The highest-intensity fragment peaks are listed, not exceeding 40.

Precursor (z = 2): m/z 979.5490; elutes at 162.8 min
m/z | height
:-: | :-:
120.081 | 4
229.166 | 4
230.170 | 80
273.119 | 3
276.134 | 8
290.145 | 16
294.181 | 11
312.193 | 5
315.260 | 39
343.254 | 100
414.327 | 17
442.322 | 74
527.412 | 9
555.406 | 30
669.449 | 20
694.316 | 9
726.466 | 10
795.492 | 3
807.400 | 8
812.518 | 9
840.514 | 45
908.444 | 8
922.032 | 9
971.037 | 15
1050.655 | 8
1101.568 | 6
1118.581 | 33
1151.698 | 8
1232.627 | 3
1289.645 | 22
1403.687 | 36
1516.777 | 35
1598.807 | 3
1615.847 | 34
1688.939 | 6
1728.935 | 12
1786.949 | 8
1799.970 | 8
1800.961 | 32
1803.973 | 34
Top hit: [TMT6plex]-LVINGNPITIFQERD
ID confidence: very strong, 99%
Not ruled out: n/a
Molecular formula: C85[13C]4H145N22[15N]O26
Monoisotopic mass: 1957.0836 Da
Error: -0.1 ppm
Explained intensity: 86%
Backbone bonds with an ion: 10 of 14
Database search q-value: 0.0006
From protein: Glyceraldehyde-3-phosphate dehydrogenase (GAPDH, P04406)
Location: 67-81
Precursor neutral mass: 1957.083 Da
Peptide ends: one end was not made by the enzyme
Assigned peaks: immonium F = 120.081; whole tag = 230.170; y(2)-NH3+ = 273.119; int FQ = 276.134; y(2)+ = 290.145; int PIT-H2O = 294.181; int PIT = 312.193; a(1)+ = 315.260; b(1)+ = 343.254; a(2)+ = 414.327; b(2)+ = 442.322; a(3)+ = 527.412; b(3)+ = 555.406; b(4)+ = 669.449; y(5)+ = 694.316; b(5)+ = 726.466; y(6)+ = 807.400; a(6)+ = 812.518; b(6)+ = 840.514; y(7)+ = 908.444; parent-NH3++ = 971.037; b(8)+ = 1050.655; y(9)-NH3+ = 1101.568; y(9)+ = 1118.581; b(9)+ = 1151.698; y(10)+ = 1232.627; y(11)+ = 1289.645; y(12)+ = 1403.687; y(13)+ = 1516.777; y(14)-NH3+ = 1598.807; y(14)+ = 1615.847

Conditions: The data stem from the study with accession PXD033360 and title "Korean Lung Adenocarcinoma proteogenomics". Sample origin: Homo sapiens. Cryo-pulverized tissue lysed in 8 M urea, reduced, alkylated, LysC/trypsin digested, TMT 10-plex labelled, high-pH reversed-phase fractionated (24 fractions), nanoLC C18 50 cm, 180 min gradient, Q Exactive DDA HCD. Conditions of this sample: material: lung tissue; clinical group: never-smoker lung adenocarcinoma without EGFR or ALK alteration; extract: tryptic peptides, high-pH reversed-phase fraction, global proteome; fraction: 12. The digestion used trypsin. The mass spectrometer used was Q Exactive, with HCD as the fragmentation method.